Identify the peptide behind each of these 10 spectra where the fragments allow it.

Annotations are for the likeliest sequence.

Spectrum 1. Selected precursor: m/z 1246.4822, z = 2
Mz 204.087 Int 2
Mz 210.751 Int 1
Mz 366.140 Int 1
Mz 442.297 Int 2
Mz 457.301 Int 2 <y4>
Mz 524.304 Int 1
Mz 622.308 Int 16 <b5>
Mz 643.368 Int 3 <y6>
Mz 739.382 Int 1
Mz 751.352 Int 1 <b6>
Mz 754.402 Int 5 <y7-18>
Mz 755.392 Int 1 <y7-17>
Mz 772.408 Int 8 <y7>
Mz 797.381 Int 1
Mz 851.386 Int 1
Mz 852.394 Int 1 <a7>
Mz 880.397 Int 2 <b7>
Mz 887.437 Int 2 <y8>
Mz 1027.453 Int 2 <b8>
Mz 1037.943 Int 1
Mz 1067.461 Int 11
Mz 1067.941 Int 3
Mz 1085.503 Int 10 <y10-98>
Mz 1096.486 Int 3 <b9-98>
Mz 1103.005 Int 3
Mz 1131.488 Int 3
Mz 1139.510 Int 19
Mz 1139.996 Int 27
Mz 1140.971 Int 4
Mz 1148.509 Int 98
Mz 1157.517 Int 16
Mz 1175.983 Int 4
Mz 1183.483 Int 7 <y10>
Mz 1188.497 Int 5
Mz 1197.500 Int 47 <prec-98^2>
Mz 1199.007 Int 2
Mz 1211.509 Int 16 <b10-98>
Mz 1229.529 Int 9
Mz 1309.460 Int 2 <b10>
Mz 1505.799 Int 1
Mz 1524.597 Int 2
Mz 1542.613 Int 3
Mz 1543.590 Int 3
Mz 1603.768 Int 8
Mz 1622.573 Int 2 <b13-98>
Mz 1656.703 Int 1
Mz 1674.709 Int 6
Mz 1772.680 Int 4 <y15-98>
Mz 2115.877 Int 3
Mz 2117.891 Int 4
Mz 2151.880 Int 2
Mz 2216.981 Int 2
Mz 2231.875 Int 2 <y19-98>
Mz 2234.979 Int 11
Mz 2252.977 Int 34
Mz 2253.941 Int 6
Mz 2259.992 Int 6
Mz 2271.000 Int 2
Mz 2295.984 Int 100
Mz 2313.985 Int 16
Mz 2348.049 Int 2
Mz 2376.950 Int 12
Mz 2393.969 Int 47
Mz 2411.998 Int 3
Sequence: R(+6)IAC(cam)DEEFS(ph)DS(ph)EDEGEGGR(+6)R(+6) (confidence 99%)
Calculated mass: 2490.9494 Da
Protein match: Histone deacetylase 2 (HDAC2, Q92769)
Species: Homo sapiens

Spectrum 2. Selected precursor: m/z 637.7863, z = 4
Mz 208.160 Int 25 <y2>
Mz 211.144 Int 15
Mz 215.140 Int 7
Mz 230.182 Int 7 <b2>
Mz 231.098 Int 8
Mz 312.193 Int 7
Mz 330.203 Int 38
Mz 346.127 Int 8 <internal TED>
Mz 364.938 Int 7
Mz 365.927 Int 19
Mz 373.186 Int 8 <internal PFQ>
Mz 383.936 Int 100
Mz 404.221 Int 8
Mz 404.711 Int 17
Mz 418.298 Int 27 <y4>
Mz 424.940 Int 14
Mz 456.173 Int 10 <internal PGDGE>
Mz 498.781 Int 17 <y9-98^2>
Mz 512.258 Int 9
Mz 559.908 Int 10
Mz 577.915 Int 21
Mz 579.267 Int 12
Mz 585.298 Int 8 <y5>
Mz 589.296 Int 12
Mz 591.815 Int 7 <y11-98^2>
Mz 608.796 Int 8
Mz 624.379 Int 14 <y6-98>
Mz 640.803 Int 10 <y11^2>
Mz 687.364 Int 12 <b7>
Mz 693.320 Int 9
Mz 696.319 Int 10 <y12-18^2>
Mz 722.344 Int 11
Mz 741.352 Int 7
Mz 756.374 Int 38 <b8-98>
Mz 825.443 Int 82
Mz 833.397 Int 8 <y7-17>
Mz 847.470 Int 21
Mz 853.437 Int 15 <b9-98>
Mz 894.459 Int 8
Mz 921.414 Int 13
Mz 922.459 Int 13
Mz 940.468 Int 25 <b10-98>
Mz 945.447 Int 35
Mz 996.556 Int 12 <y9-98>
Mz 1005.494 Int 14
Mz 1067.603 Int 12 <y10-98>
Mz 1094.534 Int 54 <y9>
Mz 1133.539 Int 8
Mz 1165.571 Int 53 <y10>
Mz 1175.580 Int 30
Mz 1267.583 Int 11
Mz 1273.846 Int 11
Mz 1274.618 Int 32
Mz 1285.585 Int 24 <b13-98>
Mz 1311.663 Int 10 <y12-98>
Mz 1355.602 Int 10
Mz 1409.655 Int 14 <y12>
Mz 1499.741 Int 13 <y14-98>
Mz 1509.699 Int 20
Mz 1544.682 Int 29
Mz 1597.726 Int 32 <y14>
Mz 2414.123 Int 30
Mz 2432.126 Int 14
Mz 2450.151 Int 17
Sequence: K(+4)PGDGEVS(ph)PSTEDAPFQHS(ph)PLGK(+4) (confidence 99%)
Calculated mass: 2547.1171 Da
Protein match: Germinal-center associated nuclear protein (MCM3AP, O60318)
Species: Homo sapiens

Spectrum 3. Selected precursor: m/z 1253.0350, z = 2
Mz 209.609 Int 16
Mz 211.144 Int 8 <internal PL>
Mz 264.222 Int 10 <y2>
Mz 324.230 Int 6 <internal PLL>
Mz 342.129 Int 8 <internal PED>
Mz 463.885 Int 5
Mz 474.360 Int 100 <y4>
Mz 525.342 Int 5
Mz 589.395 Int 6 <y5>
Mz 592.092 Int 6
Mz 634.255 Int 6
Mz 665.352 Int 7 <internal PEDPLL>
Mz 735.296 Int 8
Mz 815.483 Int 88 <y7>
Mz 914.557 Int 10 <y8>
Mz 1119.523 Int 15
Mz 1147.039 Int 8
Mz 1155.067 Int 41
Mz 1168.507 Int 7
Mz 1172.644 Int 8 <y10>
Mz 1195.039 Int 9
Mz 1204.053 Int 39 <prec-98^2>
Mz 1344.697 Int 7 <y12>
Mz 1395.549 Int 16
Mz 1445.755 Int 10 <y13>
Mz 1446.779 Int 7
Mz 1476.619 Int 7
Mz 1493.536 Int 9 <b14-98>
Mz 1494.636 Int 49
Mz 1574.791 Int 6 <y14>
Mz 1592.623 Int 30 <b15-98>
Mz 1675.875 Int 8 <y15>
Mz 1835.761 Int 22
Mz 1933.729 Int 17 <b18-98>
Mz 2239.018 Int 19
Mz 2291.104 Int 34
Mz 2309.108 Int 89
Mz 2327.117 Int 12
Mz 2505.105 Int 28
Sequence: VSGDS(ph)S(ph)HTETTAEEVPEDPLLK(+4) (confidence 30%) / VS(ph)GDS(ph)SHTETTAEEVPEDPLLK(+4) (confidence 25%) / VS(ph)GDSS(ph)HTETTAEEVPEDPLLK(+4) (confidence 20%) / another sequence or form (confidence 25%)
The site of the modification is ambiguous.

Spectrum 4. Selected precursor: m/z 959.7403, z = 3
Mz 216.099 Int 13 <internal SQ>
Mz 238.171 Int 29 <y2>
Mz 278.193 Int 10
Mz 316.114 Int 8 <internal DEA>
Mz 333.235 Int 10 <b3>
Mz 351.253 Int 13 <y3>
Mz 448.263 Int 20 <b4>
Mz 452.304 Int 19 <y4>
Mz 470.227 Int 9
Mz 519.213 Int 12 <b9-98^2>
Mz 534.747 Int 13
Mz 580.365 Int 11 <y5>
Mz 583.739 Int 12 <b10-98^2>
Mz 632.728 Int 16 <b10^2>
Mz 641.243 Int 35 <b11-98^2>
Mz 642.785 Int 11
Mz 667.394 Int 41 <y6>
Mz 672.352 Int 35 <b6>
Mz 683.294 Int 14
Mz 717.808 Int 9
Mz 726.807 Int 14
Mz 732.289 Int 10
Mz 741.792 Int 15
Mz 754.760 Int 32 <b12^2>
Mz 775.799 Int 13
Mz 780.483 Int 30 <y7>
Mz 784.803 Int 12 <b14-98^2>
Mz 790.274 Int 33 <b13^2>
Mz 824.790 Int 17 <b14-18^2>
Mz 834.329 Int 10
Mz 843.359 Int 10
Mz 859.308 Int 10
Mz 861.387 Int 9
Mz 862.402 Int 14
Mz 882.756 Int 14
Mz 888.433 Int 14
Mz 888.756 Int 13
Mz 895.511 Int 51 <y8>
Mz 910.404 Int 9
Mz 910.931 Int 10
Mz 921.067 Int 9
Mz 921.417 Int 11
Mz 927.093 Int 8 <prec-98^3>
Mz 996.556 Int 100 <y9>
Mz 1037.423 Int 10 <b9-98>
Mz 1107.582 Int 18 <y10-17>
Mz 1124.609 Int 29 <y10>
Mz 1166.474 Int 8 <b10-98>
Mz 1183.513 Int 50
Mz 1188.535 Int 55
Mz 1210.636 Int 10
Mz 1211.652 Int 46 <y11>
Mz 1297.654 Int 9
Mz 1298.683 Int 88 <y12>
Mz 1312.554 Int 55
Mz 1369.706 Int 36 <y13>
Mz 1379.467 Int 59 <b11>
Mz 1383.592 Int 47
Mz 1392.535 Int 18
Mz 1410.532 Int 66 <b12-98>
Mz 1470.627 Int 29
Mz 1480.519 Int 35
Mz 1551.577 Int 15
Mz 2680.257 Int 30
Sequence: GLR(+6)DSHS(ph)S(ph)EEDEASSQTDLSQTISK(+4) (confidence 90%) / GLR(+6)DS(ph)HS(ph)SEEDEASSQTDLSQTISK(+4) (confidence 5%) / GLR(+6)DS(ph)HSS(ph)EEDEASSQTDLSQTISK(+4) (confidence 5%)
The site of the modification is ambiguous.
Calculated mass: 2876.1995 Da
Protein match: Torsin-1A-interacting protein 1 (TOR1AIP1, Q5JTV8)
Species: Homo sapiens

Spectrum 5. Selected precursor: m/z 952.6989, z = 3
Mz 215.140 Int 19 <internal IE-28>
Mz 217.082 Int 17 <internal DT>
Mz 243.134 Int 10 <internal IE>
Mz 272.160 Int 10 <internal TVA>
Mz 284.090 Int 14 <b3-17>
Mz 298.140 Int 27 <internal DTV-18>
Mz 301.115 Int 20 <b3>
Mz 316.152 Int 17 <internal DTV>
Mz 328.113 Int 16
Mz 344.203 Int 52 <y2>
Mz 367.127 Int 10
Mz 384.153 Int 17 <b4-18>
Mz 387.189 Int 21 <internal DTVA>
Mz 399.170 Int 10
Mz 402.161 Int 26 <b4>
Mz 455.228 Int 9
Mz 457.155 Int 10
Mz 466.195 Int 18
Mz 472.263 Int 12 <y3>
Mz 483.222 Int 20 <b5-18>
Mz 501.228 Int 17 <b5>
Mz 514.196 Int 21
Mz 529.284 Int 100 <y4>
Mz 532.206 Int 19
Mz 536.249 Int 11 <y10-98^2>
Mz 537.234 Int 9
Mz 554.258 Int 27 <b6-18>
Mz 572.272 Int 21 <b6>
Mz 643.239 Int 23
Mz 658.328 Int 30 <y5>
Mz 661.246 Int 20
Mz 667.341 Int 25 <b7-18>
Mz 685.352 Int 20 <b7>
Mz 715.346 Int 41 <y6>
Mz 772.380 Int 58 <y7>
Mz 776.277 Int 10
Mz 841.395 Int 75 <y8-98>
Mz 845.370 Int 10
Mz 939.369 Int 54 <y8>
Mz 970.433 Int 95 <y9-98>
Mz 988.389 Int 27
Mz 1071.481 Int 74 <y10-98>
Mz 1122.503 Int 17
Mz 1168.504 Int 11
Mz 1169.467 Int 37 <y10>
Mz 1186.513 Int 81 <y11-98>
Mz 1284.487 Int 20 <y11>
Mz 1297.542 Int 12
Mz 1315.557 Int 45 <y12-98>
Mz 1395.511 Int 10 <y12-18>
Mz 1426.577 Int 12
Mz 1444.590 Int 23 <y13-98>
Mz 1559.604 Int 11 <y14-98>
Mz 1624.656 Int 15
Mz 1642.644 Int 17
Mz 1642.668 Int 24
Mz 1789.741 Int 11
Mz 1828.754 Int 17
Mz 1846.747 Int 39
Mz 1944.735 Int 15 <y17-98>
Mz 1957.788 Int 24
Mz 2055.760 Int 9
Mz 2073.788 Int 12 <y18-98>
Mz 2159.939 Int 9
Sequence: GQDTVAIEGFT(ph)DEEDTES(ph)GGEGQYR(+6) (confidence 99%)
Calculated mass: 2855.0791 Da
Protein match: Glutamine and serine-rich protein 1 (QSER1, Q2KHR3)
Species: Homo sapiens

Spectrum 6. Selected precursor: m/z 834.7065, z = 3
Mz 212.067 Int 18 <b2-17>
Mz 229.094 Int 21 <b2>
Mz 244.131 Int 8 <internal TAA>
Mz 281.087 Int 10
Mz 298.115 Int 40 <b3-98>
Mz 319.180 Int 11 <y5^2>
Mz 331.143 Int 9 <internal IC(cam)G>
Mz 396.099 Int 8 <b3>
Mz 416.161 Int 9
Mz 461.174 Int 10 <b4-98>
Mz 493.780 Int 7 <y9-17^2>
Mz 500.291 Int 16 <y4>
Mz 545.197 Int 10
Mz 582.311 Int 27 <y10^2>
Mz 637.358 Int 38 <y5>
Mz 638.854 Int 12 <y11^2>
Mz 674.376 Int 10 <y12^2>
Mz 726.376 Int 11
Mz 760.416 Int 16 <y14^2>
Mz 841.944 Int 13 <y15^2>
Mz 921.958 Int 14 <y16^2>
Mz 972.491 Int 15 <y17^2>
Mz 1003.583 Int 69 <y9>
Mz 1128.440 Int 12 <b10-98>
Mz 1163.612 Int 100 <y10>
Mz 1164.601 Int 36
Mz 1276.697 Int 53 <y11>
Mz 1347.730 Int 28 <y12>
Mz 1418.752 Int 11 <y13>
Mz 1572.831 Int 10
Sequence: NNS(ph)YTC(cam)YTAAIC(cam)GLPVHATFR(+6) (confidence 95%)
Calculated mass: 2501.0964 Da
Protein match: Sodium-dependent phosphate transporter 2 (SLC20A2, Q08357)
Species: Homo sapiens

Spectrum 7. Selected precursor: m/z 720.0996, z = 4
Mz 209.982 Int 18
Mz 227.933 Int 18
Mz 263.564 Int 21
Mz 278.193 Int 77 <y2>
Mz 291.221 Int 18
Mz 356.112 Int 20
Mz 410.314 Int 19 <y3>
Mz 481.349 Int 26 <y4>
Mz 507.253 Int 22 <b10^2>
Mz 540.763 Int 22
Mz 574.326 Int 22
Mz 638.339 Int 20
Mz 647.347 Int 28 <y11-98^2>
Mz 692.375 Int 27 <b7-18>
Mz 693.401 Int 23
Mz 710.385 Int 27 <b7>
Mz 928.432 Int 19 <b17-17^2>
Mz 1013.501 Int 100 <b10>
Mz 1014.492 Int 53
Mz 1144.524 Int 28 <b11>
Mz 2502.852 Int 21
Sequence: SVISHSVTSDMQTIEQES(ph)PIM(ox)AK(+4)PR(+6) (confidence 85%) / another sequence or form (confidence 15%)
Calculated mass: 2876.3694 Da
Protein match: ADP-ribosylation factor GTPase-activating protein 3 (ARFGAP3, Q9NP61)
Species: Homo sapiens

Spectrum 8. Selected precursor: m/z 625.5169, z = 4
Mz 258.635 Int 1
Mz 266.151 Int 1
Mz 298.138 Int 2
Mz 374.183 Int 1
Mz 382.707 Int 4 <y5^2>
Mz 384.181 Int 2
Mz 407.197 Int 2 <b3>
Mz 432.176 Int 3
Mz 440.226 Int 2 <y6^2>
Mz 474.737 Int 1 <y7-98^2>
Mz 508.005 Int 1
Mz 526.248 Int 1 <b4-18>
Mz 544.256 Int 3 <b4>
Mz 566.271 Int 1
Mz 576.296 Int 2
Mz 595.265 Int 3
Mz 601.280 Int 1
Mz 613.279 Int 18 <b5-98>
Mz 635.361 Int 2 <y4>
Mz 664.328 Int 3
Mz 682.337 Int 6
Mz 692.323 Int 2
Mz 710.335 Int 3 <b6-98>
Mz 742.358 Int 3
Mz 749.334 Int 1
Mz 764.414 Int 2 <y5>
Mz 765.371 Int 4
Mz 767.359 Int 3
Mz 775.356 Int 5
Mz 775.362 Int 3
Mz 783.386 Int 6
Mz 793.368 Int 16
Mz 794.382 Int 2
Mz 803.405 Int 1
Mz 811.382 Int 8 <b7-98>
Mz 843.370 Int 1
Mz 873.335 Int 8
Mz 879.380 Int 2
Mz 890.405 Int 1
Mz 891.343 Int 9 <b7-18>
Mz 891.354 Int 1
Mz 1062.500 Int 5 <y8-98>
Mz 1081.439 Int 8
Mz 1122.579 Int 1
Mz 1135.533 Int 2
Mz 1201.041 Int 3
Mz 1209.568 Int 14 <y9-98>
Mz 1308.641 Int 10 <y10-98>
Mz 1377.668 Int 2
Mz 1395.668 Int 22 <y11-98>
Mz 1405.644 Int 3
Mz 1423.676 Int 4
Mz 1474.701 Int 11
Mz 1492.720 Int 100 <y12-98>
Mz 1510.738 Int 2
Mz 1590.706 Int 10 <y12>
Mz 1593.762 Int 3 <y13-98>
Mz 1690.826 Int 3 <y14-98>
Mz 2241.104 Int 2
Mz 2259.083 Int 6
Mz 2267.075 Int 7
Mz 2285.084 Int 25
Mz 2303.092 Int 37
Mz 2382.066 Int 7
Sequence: ER(+6)DHS(ph)PTPSVFNS(ph)DEER(+6)YR(+6) (confidence 90%)
Calculated mass: 2498.0399 Da
Protein match: Pre-mRNA 3'-end-processing factor FIP1 (FIP1L1, Q6UN15)
Species: Homo sapiens

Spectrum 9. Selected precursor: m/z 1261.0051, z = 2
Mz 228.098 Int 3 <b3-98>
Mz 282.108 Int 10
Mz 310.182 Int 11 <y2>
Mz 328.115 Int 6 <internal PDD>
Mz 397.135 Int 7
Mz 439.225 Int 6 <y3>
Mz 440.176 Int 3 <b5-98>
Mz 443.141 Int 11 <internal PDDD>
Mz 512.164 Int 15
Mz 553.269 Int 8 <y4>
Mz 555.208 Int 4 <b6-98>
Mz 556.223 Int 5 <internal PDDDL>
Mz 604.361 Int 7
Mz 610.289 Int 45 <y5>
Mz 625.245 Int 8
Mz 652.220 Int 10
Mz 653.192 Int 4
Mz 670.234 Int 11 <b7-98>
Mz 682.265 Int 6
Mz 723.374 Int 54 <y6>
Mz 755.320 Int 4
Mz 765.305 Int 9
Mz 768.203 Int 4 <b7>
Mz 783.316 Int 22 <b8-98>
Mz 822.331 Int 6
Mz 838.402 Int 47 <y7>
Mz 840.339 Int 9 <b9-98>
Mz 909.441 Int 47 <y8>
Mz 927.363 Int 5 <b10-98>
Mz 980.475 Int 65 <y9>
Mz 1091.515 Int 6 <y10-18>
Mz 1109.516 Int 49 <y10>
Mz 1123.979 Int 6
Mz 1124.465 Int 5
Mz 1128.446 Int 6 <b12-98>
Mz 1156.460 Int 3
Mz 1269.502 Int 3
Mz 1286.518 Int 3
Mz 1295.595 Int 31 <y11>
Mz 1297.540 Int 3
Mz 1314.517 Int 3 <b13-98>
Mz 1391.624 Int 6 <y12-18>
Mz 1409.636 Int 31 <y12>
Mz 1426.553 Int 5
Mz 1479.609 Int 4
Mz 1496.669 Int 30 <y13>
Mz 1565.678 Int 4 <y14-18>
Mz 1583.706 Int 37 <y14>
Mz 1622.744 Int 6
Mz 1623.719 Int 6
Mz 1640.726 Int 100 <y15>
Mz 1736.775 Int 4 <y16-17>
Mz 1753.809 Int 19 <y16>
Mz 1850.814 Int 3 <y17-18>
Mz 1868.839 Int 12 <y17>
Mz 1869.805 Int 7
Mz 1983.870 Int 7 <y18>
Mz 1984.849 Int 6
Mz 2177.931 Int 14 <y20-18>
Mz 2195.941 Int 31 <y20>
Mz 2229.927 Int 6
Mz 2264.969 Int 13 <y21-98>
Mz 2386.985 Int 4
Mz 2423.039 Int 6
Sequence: SAS(ph)PDDDLGSSNWEAADLGNEER(+6) (confidence 95%)
Calculated mass: 2520.0021 Da
Protein match: Small acidic protein (SMAP, O00193)
Species: Homo sapiens

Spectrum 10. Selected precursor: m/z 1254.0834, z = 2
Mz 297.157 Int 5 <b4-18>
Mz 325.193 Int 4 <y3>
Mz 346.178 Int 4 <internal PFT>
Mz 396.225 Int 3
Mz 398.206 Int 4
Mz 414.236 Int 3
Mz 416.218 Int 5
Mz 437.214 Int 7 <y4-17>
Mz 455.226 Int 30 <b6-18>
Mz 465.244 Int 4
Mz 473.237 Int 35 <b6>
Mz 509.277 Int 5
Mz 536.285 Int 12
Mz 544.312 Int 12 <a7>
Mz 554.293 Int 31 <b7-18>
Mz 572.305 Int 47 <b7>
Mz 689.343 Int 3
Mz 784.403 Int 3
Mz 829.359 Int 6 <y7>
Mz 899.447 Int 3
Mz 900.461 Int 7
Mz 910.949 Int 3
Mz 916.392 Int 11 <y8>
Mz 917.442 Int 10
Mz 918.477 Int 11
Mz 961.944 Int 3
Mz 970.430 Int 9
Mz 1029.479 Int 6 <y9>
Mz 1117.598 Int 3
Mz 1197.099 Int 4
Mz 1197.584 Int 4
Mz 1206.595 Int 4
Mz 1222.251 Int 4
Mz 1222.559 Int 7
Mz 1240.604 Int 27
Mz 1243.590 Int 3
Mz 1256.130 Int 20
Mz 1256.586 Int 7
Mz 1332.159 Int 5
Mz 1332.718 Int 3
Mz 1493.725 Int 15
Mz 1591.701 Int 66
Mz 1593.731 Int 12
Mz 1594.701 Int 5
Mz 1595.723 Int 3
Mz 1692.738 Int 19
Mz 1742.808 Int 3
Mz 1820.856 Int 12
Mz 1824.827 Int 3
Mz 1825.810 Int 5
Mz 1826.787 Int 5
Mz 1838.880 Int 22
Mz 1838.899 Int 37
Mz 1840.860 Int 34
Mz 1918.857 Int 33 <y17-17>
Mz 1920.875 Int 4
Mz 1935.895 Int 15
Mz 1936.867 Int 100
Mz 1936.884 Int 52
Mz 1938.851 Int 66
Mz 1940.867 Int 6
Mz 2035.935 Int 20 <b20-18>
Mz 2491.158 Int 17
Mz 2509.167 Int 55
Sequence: GVSASAVPFTPSS(ph)PLLSC(cam)SQEGSR(+6) (confidence 50%) / GVSASAVPFT(ph)PSSPLLSC(cam)SQEGSR(+6) (confidence 25%) / GVSASAVPFTPS(ph)SPLLSC(cam)SQEGSR(+6) (confidence 10%) / another sequence or form (confidence 15%)
The site of the modification is ambiguous.
Protein match: ARF GTPase-activating protein GIT1 (GIT1, Q9Y2X7)
Species: Homo sapiens

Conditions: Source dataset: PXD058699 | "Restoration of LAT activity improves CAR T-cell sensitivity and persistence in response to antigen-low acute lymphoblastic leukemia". Sample origin: Homo sapiens. The study asks why CD22BBz CAR T-cells respond poorly to antigen-low leukemia, using SILAC phosphoproteomics. CD22BBz CAR Jurkat cells were co-incubated for 15 minutes with NALM6 cells expressing wild-type or low CD22. Heavy and light CAR-Jurkat cells were mixed per replicate, with label-flip in two of four replicates. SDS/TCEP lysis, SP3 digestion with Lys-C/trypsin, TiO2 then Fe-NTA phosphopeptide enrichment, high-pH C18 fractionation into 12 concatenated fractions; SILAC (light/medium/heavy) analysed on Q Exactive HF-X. enzyme=trypsin. The peptides were measured on Q Exactive HF-X. Multiply charged fragments may be listed at their singly charged m/z, since the data were charge-deconvoluted.